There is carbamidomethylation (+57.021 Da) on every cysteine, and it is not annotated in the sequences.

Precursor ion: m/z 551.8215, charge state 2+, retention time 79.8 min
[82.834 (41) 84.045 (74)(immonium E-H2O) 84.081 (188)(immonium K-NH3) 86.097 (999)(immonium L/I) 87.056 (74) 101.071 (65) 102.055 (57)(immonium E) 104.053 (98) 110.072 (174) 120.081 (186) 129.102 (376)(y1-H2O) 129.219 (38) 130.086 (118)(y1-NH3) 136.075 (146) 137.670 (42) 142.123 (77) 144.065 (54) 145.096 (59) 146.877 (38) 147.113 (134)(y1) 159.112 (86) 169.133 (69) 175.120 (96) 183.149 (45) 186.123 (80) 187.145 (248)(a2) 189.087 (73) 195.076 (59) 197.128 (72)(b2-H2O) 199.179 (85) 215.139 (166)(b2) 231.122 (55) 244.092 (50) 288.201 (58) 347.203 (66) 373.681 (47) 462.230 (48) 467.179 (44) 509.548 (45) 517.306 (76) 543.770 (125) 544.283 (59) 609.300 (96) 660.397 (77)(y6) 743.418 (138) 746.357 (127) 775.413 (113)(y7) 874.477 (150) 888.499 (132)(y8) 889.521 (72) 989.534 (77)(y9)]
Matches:
#1 ITIDTLAVEK, 99%
Modified residues: none | Chemical formula: C49H87N11O17 | Monoisotopic mass: 1101.6281 Da | Share of listed intensity explained: 49% | From protein: Xaa-Pro dipeptidase (BATR1942_04690, A0ABM5LVU1) | Residues: 95-104

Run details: Organism(s): Bacillus atrophaeus ATCC 9372. Peptides were generated by digestion with trypsin. Source instrument: Q Exactive HF.